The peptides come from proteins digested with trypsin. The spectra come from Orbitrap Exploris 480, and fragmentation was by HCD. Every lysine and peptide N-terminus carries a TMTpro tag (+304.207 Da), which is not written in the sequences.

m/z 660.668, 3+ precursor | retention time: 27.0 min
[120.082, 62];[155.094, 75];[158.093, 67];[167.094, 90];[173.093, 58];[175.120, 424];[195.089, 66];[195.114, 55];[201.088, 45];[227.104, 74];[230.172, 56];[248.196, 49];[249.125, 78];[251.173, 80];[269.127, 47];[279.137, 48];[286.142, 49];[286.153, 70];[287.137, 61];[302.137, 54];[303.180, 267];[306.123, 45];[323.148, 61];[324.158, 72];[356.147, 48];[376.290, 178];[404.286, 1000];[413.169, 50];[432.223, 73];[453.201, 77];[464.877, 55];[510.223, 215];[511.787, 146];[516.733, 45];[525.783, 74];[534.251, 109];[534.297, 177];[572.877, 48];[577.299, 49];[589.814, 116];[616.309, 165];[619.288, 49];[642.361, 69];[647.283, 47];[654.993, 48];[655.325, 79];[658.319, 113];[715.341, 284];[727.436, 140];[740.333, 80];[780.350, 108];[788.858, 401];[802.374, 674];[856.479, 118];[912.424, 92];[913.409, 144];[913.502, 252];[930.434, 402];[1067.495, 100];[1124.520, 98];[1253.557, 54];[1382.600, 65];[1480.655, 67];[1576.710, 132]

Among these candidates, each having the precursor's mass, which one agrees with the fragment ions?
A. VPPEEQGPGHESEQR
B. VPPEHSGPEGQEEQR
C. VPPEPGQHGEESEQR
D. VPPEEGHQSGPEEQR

(D)

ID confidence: confident
Fragment ions: 175.120: y1; 303.180: y2; 432.223: y3; 658.319: y5; 715.341: y6; 802.374: y7; 930.434: y8; 1067.495: y9; 534.251: y9 2+; 1124.520: y10; 1253.557: y11; 1382.600: y12; 740.333: y13 2+; 1576.710: y14; 788.858: y14 2+; 404.286: b1; 727.436: b4; 856.479: b5; 913.502: b6; 525.783: b7 2+; 589.814: b8 2+; 158.093: y1-NH3; 286.153: y2-NH3; 912.424: y8-H2O; 913.409: y8-NH3; 780.350: y14-NH3 2+; 376.290: a1; 654.993: precursor-NH3 3+; 167.094: internal GH-CO; 195.089: internal GH; 195.114: internal PP; 227.104: internal PE; 323.148: internal GHQ; 324.158: internal PPE; 356.147: internal PEE; 413.169: internal PEEG; 453.201: internal PPEE; 510.223: internal PPEEG; 647.283: internal PPEEGH; 655.325: precursor-NH3 3+ 13C